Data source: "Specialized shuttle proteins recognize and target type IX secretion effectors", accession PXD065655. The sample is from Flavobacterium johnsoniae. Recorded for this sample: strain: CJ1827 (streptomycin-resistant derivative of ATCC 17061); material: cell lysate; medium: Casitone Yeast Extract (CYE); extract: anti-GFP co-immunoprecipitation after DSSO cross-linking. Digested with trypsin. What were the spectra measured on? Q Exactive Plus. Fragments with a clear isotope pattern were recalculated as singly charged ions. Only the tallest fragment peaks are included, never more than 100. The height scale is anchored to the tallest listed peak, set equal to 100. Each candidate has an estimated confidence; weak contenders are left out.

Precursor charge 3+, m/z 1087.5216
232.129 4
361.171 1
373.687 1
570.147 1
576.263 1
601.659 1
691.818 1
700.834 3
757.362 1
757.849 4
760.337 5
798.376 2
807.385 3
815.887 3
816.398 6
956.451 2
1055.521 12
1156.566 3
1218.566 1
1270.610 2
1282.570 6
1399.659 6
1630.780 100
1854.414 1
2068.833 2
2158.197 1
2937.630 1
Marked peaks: no ion series assigned
Matches: not identified